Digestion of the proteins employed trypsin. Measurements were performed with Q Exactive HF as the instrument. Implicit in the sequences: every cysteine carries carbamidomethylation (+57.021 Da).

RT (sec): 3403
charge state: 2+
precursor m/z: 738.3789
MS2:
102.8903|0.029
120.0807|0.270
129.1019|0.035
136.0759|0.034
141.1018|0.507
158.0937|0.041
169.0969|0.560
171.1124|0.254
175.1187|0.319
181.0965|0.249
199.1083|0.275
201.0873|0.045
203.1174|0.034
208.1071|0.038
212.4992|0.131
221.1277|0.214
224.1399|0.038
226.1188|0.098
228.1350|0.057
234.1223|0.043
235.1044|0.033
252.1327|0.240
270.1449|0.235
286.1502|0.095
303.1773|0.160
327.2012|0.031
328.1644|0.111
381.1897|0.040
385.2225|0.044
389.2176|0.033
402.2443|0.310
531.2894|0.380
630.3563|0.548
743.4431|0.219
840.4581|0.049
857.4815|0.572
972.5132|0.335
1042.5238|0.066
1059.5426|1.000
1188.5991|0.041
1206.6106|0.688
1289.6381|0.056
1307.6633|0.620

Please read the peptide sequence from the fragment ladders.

Taking the precursor at m/z 738.3789 with its charge of 2+, we get a neutral mass of 1474.743 Da.

Reading from the C-terminal end, the y series starts at water plus a proton (19.018):
y1 175.1187: +156.1009 = R
y2 303.1773: +128.0586 = Q
y3 402.2443: +99.0670 = V
y4 531.2894: +129.0451 = E
y5 630.3563: +99.0669 = V
y6 743.4431: +113.0868 = L/I
y7 857.4815: +114.0384 = N
y8 972.5132: +115.0317 = D
y9 1059.5426: +87.0294 = S
y10 1206.6106: +147.0680 = F
y11 1307.6633: +101.0527 = T
Interval from the last y ion to the full peptide (MH+): 168.09 = possibly A + P (order not shown)

Series: b; read from: N-terminus; start: a proton (1.007):
b2 169.0969: +168.0896 = possibly A + P (order not shown)
b3 270.1449: +101.0480 = T

Partial sequence: (168.0896 Da)TFSDNLVEVQR. Mass does not tell L from I, so L stands for either.

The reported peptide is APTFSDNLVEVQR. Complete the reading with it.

168.0896 Da is AP, whose residues add up to 168.090.
Whole peptide: calculated 1474.742 Da, measured 1474.743.

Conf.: 0.99
Fragment ions: 120.08 F immonium; 141.10 a2; 158.09 y1-NH3; 169.10 b2; 171.11 int. PT-CO; 175.12 y1; 181.10 int. PT-H2O; 199.11 int. PT; 228.14 int. NL; 252.13 b3-H2O; 270.14 b3; 286.15 y2-NH3; 303.18 y2; 327.20 int. NLV; 385.22 y3-NH3; 402.24 y3; 531.29 y4; 630.36 y5; 743.44 y6; 840.46 y7-NH3; 857.48 y7; 972.51 y8; 1042.52 y9-NH3; 1059.54 y9; 1188.60 y10-H2O; 1206.61 y10; 1289.64 y11-H2O; 1307.66 y11